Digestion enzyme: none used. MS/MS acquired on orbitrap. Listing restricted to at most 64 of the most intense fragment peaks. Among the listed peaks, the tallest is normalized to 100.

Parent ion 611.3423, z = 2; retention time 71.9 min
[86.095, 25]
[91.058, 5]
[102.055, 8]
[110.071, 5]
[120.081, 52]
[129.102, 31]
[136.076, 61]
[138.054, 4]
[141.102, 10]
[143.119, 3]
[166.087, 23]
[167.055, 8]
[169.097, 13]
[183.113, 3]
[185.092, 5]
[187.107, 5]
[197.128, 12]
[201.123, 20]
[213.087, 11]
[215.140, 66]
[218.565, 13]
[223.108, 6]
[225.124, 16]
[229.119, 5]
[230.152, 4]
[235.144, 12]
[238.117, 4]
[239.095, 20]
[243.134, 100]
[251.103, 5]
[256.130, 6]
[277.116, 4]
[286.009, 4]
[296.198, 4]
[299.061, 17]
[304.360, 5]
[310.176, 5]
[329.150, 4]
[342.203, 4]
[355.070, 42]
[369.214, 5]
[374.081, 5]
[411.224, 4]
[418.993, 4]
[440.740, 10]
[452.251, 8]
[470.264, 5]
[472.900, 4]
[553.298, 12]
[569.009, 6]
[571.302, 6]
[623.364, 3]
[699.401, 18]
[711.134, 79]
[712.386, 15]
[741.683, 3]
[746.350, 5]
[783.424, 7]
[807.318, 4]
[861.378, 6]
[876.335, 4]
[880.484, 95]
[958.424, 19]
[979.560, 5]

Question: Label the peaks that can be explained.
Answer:
y2	310.176
y3	411.224
y6	712.386
y7	783.424
y8	880.484
y8(2+)	440.740
y9	979.560
b2	243.134
b3	342.203
b2-18	225.124
a1	102.055
a2	215.140
int PA-28	141.102
int PA	169.097
int SL-18	183.113
int VP	197.128
int SL	201.123
int TK	230.152
int PAS-18	238.117
int PAS	256.130
int PASL	369.214
int PASLT	470.264
L/I immonium	86.095
Y immonium	136.076

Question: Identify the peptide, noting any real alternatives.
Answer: ELVPASLTTKY
P(correct): 99%

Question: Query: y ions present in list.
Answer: y2, y3, y6, y7, y8 and y9.

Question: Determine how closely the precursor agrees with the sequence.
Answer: m/z calculated: 611.3399. Resulting error: +3.9 ppm.

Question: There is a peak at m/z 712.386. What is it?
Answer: The m/z 712.386 peak is y6, meaning the last 6 residues (SLTTKY), charge 1+.